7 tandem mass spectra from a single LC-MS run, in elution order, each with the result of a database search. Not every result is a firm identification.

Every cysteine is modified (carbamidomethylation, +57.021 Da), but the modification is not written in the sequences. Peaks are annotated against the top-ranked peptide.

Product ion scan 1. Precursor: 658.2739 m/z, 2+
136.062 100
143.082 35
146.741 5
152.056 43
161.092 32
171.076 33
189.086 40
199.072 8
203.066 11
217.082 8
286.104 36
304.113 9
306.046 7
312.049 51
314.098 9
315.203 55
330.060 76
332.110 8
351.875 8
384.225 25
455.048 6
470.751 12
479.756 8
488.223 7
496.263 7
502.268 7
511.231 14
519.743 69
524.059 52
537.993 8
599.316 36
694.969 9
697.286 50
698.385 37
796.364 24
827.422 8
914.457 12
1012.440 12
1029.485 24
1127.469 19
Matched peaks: 161.092 is a2; 171.076 is b2-H2O; 189.086 is b2; 199.072 is internal TD-H2O; 203.066 is internal DS; 217.082 is internal TD; 286.104 is b3-H2O; 304.113 is b3; 314.098 is internal DSE-H2O; 315.203 is y3; 332.110 is internal DSE; 384.225 is y4-H3PO4; 599.316 is y6-H3PO4; 697.286 is y6; 698.385 is y7-H3PO4; 796.364 is y7; 827.422 is y8-H3PO4; 914.457 is y9-H3PO4; 1012.440 is y9; 1029.485 is y10-H3PO4; 1127.469 is y10
Proposed sequence: STDSEVSQS[+79.9663]PAK (98%)
Calculated monoisotopic mass: 1314.5341 Da; Measured neutral mass: 1314.533 Da; Order taken from the database: S1-T2, S4-E5, S7-S9, P10-K12

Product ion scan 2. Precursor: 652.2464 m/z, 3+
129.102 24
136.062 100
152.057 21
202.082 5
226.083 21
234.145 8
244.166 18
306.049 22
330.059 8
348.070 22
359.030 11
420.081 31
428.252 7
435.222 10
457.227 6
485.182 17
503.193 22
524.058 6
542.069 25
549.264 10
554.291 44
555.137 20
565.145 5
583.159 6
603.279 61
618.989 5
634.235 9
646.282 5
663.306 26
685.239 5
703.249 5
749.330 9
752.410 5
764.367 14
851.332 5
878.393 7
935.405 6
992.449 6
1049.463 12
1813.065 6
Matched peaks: 129.102 is y1-H2O; 202.082 is internal GGS; 234.145 is y2; 435.222 is y4; 503.193 is b6-H3PO4; 549.264 is y5; 583.159 is b6-H2O; 634.235 is b7-H3PO4; 646.282 is y6-NH3; 663.306 is y6; 764.367 is y7; 878.393 is y8; 935.405 is y9; 992.449 is y10; 1049.463 is y11
Proposed sequence: MS[+79.9663]GGSTMSSGGGNTNNSNSK (55%); or MSGGS[+79.9663]TMSSGGGNTNNSNSK (30%); or MSGGST[+79.9663]MSSGGGNTNNSNSK (10%)
Measured neutral mass: 1953.717 Da

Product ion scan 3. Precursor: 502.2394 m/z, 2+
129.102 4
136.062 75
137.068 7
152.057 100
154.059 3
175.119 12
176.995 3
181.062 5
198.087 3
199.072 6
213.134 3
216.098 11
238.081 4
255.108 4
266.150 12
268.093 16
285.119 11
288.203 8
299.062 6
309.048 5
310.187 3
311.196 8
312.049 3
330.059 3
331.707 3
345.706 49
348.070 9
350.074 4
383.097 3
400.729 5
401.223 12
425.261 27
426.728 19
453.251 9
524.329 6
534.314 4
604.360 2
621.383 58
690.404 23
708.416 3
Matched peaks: 175.119 is y1; 198.087 is b2-H2O; 199.072 is b2-NH3; 216.098 is b2; 285.119 is b3-H3PO4; 288.203 is y2; 311.196 is y5^2; 345.706 is y6-H3PO4^2; 383.097 is b3; 425.261 is y3; 453.251 is precursor-H3PO4^2; 524.329 is y4; 604.360 is y5-NH3; 621.383 is y5; 690.404 is y6-H3PO4
Proposed sequence: SQS[+79.9663]PVHLR (99%)
Calculated monoisotopic mass: 1002.4648 Da; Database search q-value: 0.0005; Measured neutral mass: 1002.464 Da; Order taken from the database: S1-Q2

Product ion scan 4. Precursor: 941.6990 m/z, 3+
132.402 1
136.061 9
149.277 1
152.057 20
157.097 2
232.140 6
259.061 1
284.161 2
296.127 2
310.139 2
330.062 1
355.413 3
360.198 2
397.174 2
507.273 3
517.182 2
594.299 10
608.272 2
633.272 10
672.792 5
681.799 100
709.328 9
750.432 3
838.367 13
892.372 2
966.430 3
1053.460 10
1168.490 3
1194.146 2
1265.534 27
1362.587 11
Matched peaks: 232.140 is y2; 310.139 is internal PPD; 360.198 is y3; 397.174 is internal PPDS; 507.273 is y4; 517.182 is b6-H2O; 594.299 is y5; 633.272 is y11^2; 672.792 is y12-H2O^2; 681.799 is y12^2; 709.328 is y6; 838.367 is y7; 892.372 is b10; 966.430 is y8; 1053.460 is y9; 1168.490 is y10; 1265.534 is y11; 1362.587 is y12
Proposed sequence: GTSDSSSGNVSEGES[+79.9663]PPDSQEDSFQGR (35%); or GTSDSSSGNVS[+79.9663]EGESPPDSQEDSFQGR (30%); or GTS[+79.9663]DSSSGNVSEGESPPDSQEDSFQGR (5%); or GTSDS[+79.9663]SSGNVSEGESPPDSQEDSFQGR (5%)
Measured neutral mass: 2822.075 Da

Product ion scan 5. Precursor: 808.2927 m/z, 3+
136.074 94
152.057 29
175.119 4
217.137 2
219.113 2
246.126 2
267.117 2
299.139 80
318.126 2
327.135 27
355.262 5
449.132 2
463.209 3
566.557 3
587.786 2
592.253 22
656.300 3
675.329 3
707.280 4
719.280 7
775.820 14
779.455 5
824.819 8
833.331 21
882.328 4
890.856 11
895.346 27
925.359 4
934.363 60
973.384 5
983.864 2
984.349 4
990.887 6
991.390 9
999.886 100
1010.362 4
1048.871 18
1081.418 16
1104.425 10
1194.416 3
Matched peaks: 136.074 is immonium Y; 175.119 is y1; 299.139 is a2; 318.126 is y2-NH3; 327.135 is b2; 449.132 is internal MSDD; 463.209 is y3; 592.253 is y4; 707.280 is y5; 719.280 is y12-H3PO4^2; 775.820 is y13-H3PO4^2; 824.819 is y13^2; 833.331 is y14-H3PO4^2; 882.328 is y14^2; 890.856 is y15-H3PO4^2; 895.346 is y7; 934.363 is y16-H3PO4^2; 999.886 is y17-H3PO4^2; 1010.362 is y8; 1048.871 is y17^2; 1081.418 is y18-H3PO4^2; 1194.416 is y10-H3PO4
Proposed sequence: YYMSDDISRDS[+79.9663]DGMDEQCR (65%); or YYMSDDIS[+79.9663]RDSDGMDEQCR (35%)
Measured neutral mass: 2421.856 Da

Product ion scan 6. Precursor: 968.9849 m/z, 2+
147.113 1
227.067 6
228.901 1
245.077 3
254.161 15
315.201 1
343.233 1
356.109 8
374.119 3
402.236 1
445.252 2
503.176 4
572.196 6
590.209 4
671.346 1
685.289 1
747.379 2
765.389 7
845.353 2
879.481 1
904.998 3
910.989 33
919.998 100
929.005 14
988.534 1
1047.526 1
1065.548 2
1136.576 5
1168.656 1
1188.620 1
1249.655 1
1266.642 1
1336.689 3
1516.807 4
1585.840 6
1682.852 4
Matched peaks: 254.161 is b2; 445.252 is y5; 671.346 is y7; 919.998 is precursor-H3PO4^2; 988.534 is y10; 1168.656 is b11-H3PO4; 1188.620 is y12; 1266.642 is b11; 1516.807 is y15; 1585.840 is y16-H3PO4
Proposed sequence: RPS[+79.9663]SLQSLFGLPEAAGAR (80%); or RPSS[+79.9663]LQSLFGLPEAAGAR (5%)
Measured neutral mass: 1935.955 Da

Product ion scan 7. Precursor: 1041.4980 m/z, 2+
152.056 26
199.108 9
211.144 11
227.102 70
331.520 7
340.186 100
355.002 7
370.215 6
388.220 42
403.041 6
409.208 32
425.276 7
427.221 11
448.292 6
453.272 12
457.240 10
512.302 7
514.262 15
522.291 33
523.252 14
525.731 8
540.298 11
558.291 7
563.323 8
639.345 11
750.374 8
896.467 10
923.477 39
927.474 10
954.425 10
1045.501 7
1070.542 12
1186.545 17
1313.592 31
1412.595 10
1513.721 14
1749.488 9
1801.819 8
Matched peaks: 211.144 is b2; 340.186 is b3; 370.215 is y4-H2O; 388.220 is y4; 425.276 is a4; 427.221 is internal PEIS; 453.272 is b4; 457.240 is y5-H3PO4; 522.291 is b5-H2O; 540.298 is b5; 558.291 is y6-H3PO4; 896.467 is b8; 954.425 is y9; 1412.595 is y13-NH3
Proposed sequence: IPEISIQDMTAQVTS[+79.9663]PSGK (95%)
Calculated monoisotopic mass: 2080.9752 Da; Measured neutral mass: 2080.981 Da; Order taken from the database: I1-P2, I6-D8, M9-T10, A11-S15, P16-K19

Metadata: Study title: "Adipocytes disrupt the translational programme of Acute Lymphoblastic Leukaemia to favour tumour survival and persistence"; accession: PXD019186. Sampled organism(s): Homo sapiens. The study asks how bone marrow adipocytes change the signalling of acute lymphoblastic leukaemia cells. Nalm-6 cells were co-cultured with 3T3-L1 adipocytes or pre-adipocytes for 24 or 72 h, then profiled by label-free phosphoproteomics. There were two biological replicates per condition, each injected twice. The protease used was trypsin. The spectra were recorded on Q Exactive.